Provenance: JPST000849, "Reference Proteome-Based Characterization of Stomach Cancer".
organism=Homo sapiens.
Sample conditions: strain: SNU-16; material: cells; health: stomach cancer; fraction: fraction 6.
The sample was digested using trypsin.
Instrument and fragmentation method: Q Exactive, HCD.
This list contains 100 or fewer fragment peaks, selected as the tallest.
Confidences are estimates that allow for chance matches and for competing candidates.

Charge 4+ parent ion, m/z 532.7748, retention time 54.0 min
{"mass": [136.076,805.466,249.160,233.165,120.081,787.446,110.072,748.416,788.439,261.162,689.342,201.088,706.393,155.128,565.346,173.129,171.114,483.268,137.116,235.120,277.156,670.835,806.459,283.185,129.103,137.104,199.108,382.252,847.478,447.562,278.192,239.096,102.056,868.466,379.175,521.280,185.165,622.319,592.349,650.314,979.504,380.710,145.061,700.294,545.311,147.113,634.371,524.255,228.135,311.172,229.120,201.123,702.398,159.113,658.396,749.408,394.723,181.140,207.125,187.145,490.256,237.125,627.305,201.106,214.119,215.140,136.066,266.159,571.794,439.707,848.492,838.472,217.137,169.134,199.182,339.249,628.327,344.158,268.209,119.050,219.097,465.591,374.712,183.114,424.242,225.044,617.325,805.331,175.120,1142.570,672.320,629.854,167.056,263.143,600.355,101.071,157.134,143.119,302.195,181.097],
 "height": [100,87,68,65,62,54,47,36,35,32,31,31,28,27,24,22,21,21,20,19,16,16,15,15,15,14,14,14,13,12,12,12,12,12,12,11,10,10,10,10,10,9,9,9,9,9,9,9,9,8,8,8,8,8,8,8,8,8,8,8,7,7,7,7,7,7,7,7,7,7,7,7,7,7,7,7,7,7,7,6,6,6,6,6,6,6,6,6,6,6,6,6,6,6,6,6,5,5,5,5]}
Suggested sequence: GSPHPGVGVPTYYNHPEALK(+8.01) (confident, 99%)
Theoretical neutral mass: 2127.0629 Da
Share of listed intensity explained: 26%
Bonds covered: 12 of 19
Residues the ladder does not order: G1-S2, P3-H4, P5-G8, Y13-N14, P16-E17
Peak identities: 155.128 [y1], 268.209 [y2], 339.249 [y3], 565.346 [y5], 702.398 [y6], 979.504 [y8], 490.256 [y8++], 1142.570 [y9], 571.794 [y9++], 622.319 [y10++], 670.835 [y11++], 447.562 [y11+++], 145.061 [b2], 379.175 [b4], 689.342 [b8], 137.116 [y1-H2O], 214.119 [a3], 311.172 [int(PGVG)], 102.056 [immonium E], 110.072 [immonium H], 136.076 [immonium Y]